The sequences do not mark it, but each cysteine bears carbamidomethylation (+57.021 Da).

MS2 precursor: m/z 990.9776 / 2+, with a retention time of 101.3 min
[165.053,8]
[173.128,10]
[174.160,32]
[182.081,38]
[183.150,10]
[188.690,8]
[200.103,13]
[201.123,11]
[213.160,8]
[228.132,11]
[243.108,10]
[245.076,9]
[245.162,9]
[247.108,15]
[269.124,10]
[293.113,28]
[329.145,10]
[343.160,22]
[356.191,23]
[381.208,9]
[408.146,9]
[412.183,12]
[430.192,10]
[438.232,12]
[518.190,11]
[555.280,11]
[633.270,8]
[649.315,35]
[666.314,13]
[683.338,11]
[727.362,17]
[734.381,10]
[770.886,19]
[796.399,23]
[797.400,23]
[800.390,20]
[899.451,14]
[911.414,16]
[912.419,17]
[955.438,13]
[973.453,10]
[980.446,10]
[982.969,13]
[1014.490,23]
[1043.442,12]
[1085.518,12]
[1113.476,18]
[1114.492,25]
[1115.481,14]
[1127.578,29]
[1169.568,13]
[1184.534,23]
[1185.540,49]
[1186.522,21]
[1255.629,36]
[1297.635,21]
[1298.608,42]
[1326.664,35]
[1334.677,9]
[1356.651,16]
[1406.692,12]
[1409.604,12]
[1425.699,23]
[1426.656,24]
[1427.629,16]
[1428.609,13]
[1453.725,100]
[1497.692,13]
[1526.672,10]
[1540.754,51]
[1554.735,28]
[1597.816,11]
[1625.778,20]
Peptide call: no confident match

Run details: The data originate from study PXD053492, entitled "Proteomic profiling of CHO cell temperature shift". Derived from Cricetulus griseus. Recorded for this sample: strain: CHO-K1 (monoclonal antibody producing); material: cells; medium: SFM-II; treatment: 37 °C (no shift). Cleavage enzyme: trypsin. Fragmentation was carried out by HCD, with Orbitrap Eclipse as the instrument.